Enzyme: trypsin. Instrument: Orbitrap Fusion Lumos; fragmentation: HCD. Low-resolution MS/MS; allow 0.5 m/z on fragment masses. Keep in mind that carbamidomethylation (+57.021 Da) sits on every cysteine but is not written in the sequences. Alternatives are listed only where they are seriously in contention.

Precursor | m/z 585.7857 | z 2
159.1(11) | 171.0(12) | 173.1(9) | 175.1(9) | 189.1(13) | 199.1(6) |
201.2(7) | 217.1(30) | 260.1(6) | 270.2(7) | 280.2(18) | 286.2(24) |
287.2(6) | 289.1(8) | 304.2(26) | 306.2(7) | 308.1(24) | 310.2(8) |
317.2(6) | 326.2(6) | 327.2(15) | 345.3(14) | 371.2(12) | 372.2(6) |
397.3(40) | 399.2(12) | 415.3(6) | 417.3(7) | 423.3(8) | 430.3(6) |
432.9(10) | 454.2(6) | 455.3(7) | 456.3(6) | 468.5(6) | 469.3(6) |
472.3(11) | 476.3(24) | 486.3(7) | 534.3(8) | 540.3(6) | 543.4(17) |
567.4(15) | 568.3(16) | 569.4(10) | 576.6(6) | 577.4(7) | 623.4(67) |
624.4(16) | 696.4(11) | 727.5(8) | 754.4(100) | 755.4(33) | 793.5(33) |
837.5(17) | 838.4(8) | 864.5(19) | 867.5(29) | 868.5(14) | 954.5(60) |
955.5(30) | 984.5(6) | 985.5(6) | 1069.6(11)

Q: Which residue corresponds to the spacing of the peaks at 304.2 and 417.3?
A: Gap of 113.1 observed, consistent with residue mass 113.1 for leucine or isoleucine (L/I).

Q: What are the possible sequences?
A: TDSLMFMGLR (0.99)

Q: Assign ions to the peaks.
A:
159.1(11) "?" | 171.0(12) "?" | 173.1(9) "?" | 175.1(9) "y1" | 189.1(13) "a2" | 199.1(6) "b2-H2O" |
201.2(7) "?" | 217.1(30) "b2" | 260.1(6) "?" | 270.2(7) "y2-H2O" | 280.2(18) "?" | 286.2(24) "b3-H2O" |
287.2(6) "?" | 289.1(8) "?" | 304.2(26) "b3" | 306.2(7) "?" | 308.1(24) "?" | 310.2(8) "?" |
317.2(6) "?" | 326.2(6) "?" | 327.2(15) "y3-H2O" | 345.3(14) "y3" | 371.2(12) "?" | 372.2(6) "?" |
397.3(40) "?" | 399.2(12) "b4-H2O" | 415.3(6) "?" | 417.3(7) "b4" | 423.3(8) "?" | 430.3(6) "?" |
432.9(10) "?" | 454.2(6) "?" | 455.3(7) "?" | 456.3(6) "?" | 468.5(6) "?" | 469.3(6) "?" |
472.3(11) "?" | 476.3(24) "y4" | 486.3(7) "?" | 534.3(8) "?" | 540.3(6) "?" | 543.4(17) "?" |
567.4(15) "?" | 568.3(16) "?" | 569.4(10) "?" | 576.6(6) "?" | 577.4(7) "?" | 623.4(67) "y5" |
624.4(16) "y5 M+1" | 696.4(11) "?" | 727.5(8) "?" | 754.4(100) "y6" | 755.4(33) "y6 M+1" | 793.5(33) "?" |
837.5(17) "?" | 838.4(8) "?" | 864.5(19) "?" | 867.5(29) "y7" | 868.5(14) "y7 M+1" | 954.5(60) "y8" |
955.5(30) "y8 M+1" | 984.5(6) "?" | 985.5(6) "?" | 1069.6(11) "y9"